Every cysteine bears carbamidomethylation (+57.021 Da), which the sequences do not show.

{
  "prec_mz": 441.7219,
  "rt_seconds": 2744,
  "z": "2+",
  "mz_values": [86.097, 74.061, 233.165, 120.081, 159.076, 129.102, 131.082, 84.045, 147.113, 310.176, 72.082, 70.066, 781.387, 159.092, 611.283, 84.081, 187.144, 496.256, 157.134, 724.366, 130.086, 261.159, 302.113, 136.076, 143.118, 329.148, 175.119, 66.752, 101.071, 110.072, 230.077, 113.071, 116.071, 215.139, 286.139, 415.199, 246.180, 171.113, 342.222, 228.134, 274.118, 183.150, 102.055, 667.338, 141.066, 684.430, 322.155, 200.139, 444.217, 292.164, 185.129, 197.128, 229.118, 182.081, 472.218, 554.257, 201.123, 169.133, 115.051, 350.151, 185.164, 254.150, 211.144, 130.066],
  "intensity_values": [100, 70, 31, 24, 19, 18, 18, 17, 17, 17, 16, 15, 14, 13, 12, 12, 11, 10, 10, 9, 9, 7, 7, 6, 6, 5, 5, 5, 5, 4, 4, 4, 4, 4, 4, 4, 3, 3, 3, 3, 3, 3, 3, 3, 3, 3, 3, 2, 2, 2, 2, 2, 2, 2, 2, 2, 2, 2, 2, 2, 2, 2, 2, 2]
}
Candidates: {"TGLDWYK": "confident, 99%"}
Calculated mass: 881.4283 Da
Precursor mass error: +1.1 ppm
Source protein: Glucose-1-phosphate adenylyltransferase (glgC, Q1DC47)
Taxon: Myxococcus xanthus
Observed mass: 881.429 Da
Residues whose order the peaks leave open: none
Assigned peaks: a_1 = 74.061, K-17 immonium = 84.081, L/I immonium = 86.097, y_1-18 = 129.102, y_1-17 = 130.086, a_2 = 131.082, Y immonium = 136.076, b_2-18 = 141.066, internal GL-28 = 143.118, y_1 = 147.113, b_2 = 159.076, W immonium = 159.092, internal GL = 171.113, internal LD-28 = 201.123, internal LD = 229.118, b_3-18 = 254.150, internal DW-28 = 274.118, internal GLD = 286.139, y_2-18 = 292.164, internal DW = 302.113, y_2 = 310.176, internal WY-28 = 322.155, internal WY = 350.151, internal LDW = 415.199, internal GLDW = 472.218, y_3 = 496.256, y_4 = 611.283, y_5 = 724.366, y_6 = 781.387

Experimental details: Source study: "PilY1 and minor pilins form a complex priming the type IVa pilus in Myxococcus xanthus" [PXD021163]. organism=Myxococcus xanthus DK 1622. Conditions of this sample: strain: DK1622 derivative. Digestion of the proteins employed trypsin. The experiment used Q Exactive as its mass spectrometer.